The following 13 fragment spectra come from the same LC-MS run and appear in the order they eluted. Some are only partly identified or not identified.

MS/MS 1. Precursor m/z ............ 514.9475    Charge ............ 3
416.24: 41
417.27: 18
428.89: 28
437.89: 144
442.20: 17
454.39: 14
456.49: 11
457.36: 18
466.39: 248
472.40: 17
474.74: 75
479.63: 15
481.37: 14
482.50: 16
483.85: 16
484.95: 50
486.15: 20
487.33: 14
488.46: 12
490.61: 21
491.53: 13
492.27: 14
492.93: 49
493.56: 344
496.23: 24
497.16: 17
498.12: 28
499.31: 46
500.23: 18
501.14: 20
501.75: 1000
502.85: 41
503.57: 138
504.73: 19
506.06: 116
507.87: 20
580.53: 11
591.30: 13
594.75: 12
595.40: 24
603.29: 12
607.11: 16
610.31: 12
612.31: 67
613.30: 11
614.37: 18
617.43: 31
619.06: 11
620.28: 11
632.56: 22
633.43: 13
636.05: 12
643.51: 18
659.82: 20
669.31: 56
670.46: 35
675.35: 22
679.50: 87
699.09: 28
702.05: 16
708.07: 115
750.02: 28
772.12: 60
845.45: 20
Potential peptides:
  KPISADAK(+57.02)EVHYK (prob. 20%)
  KPISADAKEVH(+57.02)YK (prob. 10%)
  another sequence or form (prob. 70%)
Fragment matches for the leading candidate: 466.39 (y7++ or b12+++), 499.31 (b9++), 612.31 (b6), 613.30 (b6 M+1), 617.43 (b11++), 675.35 (y5), 708.07 (y12++)

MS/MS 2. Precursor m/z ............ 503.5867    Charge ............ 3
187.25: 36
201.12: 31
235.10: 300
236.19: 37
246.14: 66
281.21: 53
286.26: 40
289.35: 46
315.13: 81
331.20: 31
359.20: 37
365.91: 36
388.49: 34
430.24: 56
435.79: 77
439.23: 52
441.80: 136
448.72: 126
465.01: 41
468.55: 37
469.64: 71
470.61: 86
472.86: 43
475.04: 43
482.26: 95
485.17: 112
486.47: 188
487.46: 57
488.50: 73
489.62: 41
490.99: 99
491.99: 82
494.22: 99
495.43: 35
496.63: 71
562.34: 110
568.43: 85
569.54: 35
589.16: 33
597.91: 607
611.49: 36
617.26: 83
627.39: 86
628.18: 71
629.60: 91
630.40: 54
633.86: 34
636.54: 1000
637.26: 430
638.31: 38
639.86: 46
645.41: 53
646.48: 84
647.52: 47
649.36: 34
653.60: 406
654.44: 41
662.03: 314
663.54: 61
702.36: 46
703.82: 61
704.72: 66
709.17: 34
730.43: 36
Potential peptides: no reliable match

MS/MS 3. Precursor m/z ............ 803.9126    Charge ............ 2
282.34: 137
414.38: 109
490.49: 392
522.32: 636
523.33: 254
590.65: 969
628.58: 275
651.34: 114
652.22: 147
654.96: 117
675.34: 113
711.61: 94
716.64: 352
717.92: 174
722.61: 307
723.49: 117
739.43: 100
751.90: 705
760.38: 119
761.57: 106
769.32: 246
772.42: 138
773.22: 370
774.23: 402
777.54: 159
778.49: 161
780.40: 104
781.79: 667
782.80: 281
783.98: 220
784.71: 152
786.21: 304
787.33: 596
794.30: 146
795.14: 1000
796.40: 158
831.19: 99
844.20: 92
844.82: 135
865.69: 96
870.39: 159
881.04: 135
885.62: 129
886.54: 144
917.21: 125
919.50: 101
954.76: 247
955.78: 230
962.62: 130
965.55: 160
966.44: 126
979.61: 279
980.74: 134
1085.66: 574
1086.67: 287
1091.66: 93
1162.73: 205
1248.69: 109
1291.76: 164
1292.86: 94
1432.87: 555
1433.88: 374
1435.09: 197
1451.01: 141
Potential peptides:
  (+57.02)-LKEAETRAEFAER (prob. 45%)
  LK(+57.02)EAETRAEFAER (prob. 25%)
  another sequence or form (prob. 30%)
Fragment matches for the leading candidate: 282.34 (b2-NH3), 490.49 (y8++), 522.32 (y4), 523.33 (y4 M+1), 590.65 (y10++), 628.58 (b5), 651.34 (y5), 654.96 (y11++), 711.61 (b6-H2O), 722.61 (y6), 723.49 (y6 M+1), 795.14 (p-H2O++), 885.62 (b7), 962.62 (y8-NH3), 979.61 (y8), 980.74 (y8 M+1), 1085.66 (b9), 1086.67 (b9 M+1), 1091.66 (y9-NH3), 1162.73 (y10-NH3), 1291.76 (y11-NH3), 1292.86 (y11-NH3 M+1), 1432.87 (b12), 1433.88 (b12 M+1)

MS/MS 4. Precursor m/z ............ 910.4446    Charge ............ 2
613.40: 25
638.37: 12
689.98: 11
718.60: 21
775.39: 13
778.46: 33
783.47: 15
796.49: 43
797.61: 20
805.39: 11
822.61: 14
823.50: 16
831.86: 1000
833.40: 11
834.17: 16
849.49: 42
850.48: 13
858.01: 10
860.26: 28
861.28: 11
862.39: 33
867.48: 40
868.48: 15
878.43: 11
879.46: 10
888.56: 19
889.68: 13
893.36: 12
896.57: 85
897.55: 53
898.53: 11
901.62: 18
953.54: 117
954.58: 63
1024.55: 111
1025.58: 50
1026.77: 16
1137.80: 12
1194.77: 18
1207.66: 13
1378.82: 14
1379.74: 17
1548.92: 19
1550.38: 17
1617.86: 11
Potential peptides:
  TGP(+15.99)P(+15.99)GPSGIAGP(+15.99)P(+15.99)GPP(+15.99)GAAGK (prob. 65%)
  another sequence or form (prob. 35%)
Fragment matches: 613.40 (y7), 718.60 (y17++), 778.46 (b9-H2O), 783.47 (y9), 796.49 (b9), 797.61 (b9 M+1), 831.86 (y19++), 849.49 (b10-H2O), 850.48 (b10-H2O M+1), 860.26 (y20++), 867.48 (b10), 868.48 (b10 M+1), 896.57 (y10), 897.55 (y10 M+1), 953.54 (y11), 954.58 (y11 M+1), 1024.55 (y12), 1025.58 (y12 M+1), 1207.66 (b14)

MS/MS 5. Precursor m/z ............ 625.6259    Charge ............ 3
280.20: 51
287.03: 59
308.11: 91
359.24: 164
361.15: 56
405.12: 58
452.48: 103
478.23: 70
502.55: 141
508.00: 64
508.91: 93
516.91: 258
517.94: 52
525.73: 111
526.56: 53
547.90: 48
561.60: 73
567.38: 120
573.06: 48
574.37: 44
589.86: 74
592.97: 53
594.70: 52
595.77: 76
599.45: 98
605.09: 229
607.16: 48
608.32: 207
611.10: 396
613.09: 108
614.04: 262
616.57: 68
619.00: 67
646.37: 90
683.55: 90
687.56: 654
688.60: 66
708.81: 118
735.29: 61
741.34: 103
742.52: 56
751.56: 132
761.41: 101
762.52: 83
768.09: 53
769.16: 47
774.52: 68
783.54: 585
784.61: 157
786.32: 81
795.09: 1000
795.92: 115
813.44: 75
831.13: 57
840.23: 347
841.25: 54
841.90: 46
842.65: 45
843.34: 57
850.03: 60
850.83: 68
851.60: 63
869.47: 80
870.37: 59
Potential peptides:
  (+57.02)-TQSKPEDEADEWARR (prob. 65%)
  another sequence or form (prob. 35%)
Fragment matches: 287.03 (b2), 359.24 (y5++), 452.48 (y7++), 516.91 (y8++), 574.37 (y9++), 599.45 (b5), 687.56 (y11++), 751.56 (y12++), 795.09 (y13++), 843.34 (b7)

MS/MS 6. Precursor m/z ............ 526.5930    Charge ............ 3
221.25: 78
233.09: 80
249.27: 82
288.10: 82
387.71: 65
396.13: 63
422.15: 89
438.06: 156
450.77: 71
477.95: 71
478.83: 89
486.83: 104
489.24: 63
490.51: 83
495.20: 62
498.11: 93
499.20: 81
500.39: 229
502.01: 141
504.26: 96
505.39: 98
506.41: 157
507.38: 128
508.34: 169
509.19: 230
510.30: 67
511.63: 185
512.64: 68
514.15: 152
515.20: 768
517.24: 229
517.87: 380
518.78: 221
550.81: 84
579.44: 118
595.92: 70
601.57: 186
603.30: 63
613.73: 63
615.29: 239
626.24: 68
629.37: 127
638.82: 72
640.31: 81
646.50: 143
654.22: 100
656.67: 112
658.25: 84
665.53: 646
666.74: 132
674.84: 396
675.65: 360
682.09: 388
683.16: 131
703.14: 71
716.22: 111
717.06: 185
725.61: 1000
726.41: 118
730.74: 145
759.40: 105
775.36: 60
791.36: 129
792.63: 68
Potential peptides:
  KTFTAWC(+57.02)NSH(+57.02)LR (prob. 60%)
  another sequence or form (prob. 40%)
Fragment matches: 288.10 (y2), 422.15 (y6++), 505.39 (b8++), 515.20 (y7++), 550.81 (y8++), 601.57 (y9++), 674.84 (y10++), 725.61 (y11++)

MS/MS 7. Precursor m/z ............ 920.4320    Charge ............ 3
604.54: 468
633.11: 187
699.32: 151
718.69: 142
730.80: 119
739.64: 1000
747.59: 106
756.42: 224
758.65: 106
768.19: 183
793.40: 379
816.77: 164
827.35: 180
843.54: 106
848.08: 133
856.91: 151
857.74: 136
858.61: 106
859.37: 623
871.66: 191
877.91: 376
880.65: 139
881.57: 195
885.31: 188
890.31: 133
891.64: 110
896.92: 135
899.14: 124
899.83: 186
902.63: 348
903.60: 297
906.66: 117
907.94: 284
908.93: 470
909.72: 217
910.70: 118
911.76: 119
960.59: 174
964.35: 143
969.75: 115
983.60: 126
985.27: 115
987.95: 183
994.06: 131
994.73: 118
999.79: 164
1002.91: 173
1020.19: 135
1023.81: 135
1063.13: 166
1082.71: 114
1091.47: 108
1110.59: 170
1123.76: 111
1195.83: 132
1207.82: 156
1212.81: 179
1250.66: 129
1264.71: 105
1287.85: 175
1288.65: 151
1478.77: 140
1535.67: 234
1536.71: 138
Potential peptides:
  QGPSGSSGERGPP(+15.99)GPMGPP(+15.99)GLAGPPGESGR (prob. 30%)
  another sequence or form (prob. 70%)
Fragment matches: 604.54 (y13++), 699.32 (y7), 739.64 (b16-H2O++), 756.42 (y8), 827.35 (y9), 877.91 (y29+++), 880.65 (y19++), 908.93 (y20++), 1110.59 (y12), 1123.76 (y24++), 1195.83 (y26++), 1207.82 (y13), 1250.66 (b14-NH3), 1264.71 (y14 or b28++), 1287.85 (y28++)

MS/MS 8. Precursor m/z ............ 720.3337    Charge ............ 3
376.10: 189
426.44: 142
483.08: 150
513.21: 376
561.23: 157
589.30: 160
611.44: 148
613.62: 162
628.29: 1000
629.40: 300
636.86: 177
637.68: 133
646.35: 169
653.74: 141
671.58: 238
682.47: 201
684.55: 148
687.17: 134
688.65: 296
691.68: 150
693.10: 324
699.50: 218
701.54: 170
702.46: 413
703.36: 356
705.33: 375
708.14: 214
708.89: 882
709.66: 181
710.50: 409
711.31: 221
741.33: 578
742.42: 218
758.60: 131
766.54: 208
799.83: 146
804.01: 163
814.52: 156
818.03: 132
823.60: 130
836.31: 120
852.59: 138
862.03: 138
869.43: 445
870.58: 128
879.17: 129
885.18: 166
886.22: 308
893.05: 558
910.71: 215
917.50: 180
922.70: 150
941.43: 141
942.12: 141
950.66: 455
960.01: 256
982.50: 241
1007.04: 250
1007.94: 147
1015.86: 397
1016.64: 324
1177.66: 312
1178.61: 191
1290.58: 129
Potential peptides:
  KMEGDLNEMEIQLN(+0.98)HSNR (prob. 98%)
Modifications: deamidation on N14 | Calculated mass: 2157.9783 Da | Order not shown by the fragments: G4-D5, L6-E8, M9-E10, S16-R18
Fragment matches: 376.10 (y3), 513.21 (y4), 561.23 (b5), 589.30 (b10++), 628.29 (y5), 629.40 (y5 M+1), 636.86 (b11-H2O++), 741.33 (y6), 742.42 (y6 M+1), 766.54 (b13++), 799.83 (y13++), 869.43 (y7), 870.58 (y7 M+1), 886.22 (y15++), 917.50 (b8), 950.66 (y16++), 982.50 (y8), 1015.86 (y17++), 1290.58 (b11)

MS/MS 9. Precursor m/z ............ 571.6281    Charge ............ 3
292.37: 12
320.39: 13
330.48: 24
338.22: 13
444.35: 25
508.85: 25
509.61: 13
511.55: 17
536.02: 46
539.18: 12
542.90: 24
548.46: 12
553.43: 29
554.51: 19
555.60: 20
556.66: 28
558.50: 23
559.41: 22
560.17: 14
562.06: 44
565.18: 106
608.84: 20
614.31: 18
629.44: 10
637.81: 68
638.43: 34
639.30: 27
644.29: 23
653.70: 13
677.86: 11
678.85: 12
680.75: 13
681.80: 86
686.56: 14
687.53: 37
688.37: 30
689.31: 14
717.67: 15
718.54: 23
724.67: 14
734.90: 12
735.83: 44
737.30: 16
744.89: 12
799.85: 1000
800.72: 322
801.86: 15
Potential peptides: unknown

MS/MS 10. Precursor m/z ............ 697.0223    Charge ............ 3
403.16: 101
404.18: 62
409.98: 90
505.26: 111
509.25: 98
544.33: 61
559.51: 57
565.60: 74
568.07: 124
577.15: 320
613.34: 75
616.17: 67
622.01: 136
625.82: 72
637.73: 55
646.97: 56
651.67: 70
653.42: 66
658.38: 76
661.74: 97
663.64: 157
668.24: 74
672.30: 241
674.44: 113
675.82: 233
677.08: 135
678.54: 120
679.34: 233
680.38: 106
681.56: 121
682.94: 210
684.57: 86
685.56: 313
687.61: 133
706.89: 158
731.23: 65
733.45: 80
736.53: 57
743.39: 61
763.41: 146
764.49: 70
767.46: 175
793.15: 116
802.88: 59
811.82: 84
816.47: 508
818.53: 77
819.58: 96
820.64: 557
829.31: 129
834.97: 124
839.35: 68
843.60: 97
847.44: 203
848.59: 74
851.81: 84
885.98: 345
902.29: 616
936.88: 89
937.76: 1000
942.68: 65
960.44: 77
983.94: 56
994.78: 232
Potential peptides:
  SKEEEQ(+0.98)QRLINDLTTQR (prob. 50%)
  SKEEEQQ(+0.98)RLINDLTTQR (prob. 15%)
  SKEEEQQR(+0.98)LINDLTTQR (prob. 10%)
  another sequence or form (prob. 25%)
Fragment matches for the leading candidate: 505.26 (y4), 622.01 (b10++), 679.34 (y11++ or b11++), 733.45 (y6), 736.53 (b12++), 793.15 (b13++), 843.60 (b14++), 847.44 (y7), 848.59 (y7 M+1), 937.76 (y15++), 960.44 (y8)

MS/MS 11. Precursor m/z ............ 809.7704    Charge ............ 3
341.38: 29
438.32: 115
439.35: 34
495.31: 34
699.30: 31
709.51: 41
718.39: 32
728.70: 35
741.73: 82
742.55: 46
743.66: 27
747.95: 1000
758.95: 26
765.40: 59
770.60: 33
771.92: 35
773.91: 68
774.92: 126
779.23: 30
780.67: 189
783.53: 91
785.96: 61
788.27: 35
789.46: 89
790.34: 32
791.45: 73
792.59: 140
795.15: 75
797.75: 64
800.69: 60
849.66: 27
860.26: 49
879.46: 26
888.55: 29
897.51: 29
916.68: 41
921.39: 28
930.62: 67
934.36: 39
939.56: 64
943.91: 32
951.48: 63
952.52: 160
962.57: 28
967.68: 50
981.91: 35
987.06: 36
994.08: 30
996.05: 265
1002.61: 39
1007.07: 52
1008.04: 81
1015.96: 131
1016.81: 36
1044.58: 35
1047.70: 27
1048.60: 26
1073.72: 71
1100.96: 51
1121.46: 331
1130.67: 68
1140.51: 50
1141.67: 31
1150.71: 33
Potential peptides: unidentified

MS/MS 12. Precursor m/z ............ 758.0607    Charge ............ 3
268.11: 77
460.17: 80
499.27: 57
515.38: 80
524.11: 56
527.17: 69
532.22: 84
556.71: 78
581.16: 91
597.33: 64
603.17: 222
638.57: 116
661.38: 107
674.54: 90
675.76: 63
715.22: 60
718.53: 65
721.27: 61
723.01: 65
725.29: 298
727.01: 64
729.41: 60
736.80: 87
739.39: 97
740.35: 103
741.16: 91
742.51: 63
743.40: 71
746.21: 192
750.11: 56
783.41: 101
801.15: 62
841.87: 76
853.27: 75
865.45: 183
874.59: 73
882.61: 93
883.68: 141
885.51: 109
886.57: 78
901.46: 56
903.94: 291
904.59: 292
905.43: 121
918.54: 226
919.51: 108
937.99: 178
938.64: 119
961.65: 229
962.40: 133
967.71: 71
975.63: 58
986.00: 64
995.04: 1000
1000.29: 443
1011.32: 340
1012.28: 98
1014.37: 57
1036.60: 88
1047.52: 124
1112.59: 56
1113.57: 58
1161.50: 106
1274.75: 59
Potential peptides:
  (+57.02)-VKLEQQVDDLEGSLEQEKK (prob. 45%)
  VK(+57.02)LEQQVDDLEGSLEQEKK (prob. 30%)
  another sequence or form (prob. 25%)
Fragment matches for the leading candidate: 268.11 (b2-NH3), 515.38 (y4-NH3 or y9-H2O++), 527.17 (b4), 532.22 (y4), 556.71 (b9++), 581.16 (y10++), 638.57 (y11++), 661.38 (y5), 750.11 (b13++), 783.41 (b6), 865.45 (b7-NH3), 882.61 (b7), 901.46 (y8-NH3), 918.54 (y8), 919.51 (y8 M+1), 937.99 (y16++), 1047.52 (y9), 1112.59 (b9)

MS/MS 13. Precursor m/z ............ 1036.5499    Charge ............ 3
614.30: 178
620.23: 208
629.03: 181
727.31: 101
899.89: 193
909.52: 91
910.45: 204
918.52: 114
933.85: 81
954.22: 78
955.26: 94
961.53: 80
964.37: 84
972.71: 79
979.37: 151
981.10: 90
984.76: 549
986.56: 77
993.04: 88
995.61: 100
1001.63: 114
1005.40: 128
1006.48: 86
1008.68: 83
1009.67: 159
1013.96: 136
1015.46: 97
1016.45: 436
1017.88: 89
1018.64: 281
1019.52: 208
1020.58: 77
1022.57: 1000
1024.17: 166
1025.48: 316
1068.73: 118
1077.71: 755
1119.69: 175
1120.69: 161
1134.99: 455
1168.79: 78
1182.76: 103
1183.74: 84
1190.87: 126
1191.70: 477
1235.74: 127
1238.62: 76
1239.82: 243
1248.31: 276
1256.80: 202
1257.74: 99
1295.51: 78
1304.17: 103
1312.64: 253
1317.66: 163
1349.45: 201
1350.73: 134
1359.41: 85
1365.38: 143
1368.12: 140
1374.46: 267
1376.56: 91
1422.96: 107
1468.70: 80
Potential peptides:
  (+43.01)-IAEQELLDASERVQLLHTQNTSLINTK (prob. 30%)
  another sequence or form (prob. 70%)
Fragment matches: 614.30 (b5), 629.03 (y11++), 727.31 (b6), 933.85 (y16++), 954.22 (b25+++), 984.76 (y26+++), 1001.63 (y9-NH3), 1018.64 (y9), 1019.52 (y9 M+1), 1119.69 (y10), 1134.99 (y20++), 1256.80 (y11), 1257.74 (y11 M+1), 1312.64 (y23++), 1376.56 (y24++)

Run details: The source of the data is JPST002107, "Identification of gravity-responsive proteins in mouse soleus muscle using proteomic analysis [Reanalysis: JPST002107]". Sample origin: Mus musculus. Experimental condition: strain: C57BL/6J; material: soleus muscle; treatment: hypergravity. The proteins were cleaved with trypsin. Spectra from LTQ Orbitrap Elite. Low-resolution MS/MS; allow 0.5 m/z on fragment masses.